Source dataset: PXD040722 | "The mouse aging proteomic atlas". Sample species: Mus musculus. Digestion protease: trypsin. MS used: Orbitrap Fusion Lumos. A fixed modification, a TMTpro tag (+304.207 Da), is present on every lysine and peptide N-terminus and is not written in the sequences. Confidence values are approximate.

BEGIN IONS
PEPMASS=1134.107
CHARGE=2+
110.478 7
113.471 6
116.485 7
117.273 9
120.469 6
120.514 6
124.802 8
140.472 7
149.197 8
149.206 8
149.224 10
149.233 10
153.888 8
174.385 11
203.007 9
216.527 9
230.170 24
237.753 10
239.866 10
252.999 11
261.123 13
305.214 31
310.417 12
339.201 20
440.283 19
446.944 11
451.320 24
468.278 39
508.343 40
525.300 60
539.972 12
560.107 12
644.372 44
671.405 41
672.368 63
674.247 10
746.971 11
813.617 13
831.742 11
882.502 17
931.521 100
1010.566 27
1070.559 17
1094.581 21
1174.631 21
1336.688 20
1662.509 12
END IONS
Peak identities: y1 at 451.320, y2 at 508.343, y3 at 671.405, y5 at 931.521, y6 at 1094.581, b1 at 468.278, b2 at 525.300, b3 at 672.368, b5 at 882.502, b6 at 1010.566, b8 at 1336.688, a1 at 440.283, a3 at 644.372, int YP at 261.123, int PLQ at 339.201, tag ion at 305.214
Possible peptides:
1. YGFPLQYYPYYGK [near certain, 99%]
PTMs: only the fixed ones; Formula: C101[13C]14H157N17[15N]4O26; Calculated monoisotopic mass: 2266.1960 Da; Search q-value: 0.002; Species: Mus musculus; Measured neutral mass: 2266.199 Da